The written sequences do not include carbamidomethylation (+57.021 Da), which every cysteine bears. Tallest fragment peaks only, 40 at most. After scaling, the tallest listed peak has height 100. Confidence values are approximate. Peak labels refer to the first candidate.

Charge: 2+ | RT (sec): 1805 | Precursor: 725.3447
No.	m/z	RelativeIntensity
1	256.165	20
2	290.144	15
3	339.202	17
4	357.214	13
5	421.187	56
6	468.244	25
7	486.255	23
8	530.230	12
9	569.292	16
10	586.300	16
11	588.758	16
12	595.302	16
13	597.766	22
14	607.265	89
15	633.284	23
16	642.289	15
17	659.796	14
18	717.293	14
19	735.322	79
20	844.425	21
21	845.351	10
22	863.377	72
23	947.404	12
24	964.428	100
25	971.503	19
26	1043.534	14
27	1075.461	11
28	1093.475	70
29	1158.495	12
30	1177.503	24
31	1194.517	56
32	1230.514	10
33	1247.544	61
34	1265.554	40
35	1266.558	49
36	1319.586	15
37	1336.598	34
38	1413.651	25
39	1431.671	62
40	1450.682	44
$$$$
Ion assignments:
  290.144 y2 +DR
  421.187 y3 +M
  607.265 y4 +W
  735.322 y5 +Q
  863.377 y6 +Q
  964.428 y7 +T
  1093.475 y8 +E
  1194.517 y9 +T
  597.766 y9^2
  1265.554 y10 +A
  633.284 y10^2
  1336.598 y11 +A
  256.165 b3 +LAA
  357.214 b4 +T
  486.255 b5 +E
  947.404 y7-NH3
  1075.461 y8-H2O
  1177.503 y9-NH3
  588.758 y9-H2O^2
  1247.544 y10-H2O
  659.796 y11-H2O^2
  339.202 b4-H2O
  468.244 b5-H2O
  569.292 b6-H2O
  1266.558 y10 M+1
Possible peptides:
#1 LAATETQQWMDR | near certain
Chemical formula: C61H96N18O21S | Precursor mass error: +2.1 ppm | Matched intensity: 76% | Bonds covered: 10 of 11 | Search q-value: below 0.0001 | Protein: Pilus assembly protein CpaD (cpaD, A0A0H3CB87) | Location: 34-45 | Taxon: Caulobacter vibrioides | Precursor neutral mass: 1448.675 Da

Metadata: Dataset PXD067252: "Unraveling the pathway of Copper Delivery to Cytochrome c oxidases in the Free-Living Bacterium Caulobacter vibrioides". Sample source (organism): Caulobacter vibrioides NA1000. Experimental condition: strain: NA1000; material: whole cells. enzyme=trypsin. Data were collected on timsTOF Pro.